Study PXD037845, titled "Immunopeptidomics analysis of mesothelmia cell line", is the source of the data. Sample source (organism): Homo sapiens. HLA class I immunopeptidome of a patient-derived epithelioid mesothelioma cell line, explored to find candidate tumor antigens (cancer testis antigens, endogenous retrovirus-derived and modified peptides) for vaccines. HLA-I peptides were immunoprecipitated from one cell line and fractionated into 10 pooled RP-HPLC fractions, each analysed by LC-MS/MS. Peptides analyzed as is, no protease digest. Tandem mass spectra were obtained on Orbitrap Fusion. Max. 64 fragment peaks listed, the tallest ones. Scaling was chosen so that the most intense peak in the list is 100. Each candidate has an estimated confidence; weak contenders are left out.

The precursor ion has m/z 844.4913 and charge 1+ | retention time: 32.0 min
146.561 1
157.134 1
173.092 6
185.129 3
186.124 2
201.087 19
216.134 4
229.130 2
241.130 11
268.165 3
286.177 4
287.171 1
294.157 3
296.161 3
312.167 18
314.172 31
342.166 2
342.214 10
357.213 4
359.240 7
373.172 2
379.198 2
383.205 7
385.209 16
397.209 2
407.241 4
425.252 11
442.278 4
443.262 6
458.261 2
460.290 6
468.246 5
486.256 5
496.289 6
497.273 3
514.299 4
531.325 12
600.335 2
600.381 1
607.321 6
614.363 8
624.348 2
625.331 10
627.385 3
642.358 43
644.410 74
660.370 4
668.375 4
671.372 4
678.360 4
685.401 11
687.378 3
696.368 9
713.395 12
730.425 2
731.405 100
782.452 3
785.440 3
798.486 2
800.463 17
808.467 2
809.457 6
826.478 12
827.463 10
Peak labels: y3 +RAL (359.240), y4 +T (460.290), y5 +A (531.325), y6 +L (644.410), b2 +AE (201.087), b3 +L (314.172), b4 +A (385.209), b5 +T (486.256), b6 +R (642.358), b7 +A (713.395), y2-H2O (185.129), y4-H2O (442.278), y4-NH3 (443.262), y5-NH3 (514.299), y6-NH3 (627.385), b5-H2O (468.246), b6-H2O (624.348), b6-NH3 (625.331), b7-NH3 (696.368), a2 (173.092), a3 (286.177), a4 (357.213), a5 (458.261), a6 (614.363), a7 (685.401), prec-H2O (826.478), prec-NH3 (827.463)
Best hit: AELATRAL
Match probability: 50%
Runners-up: AELATRAI, 50%
Mass alone cannot separate the I and L versions.
Precursor neutral mass: 843.484 Da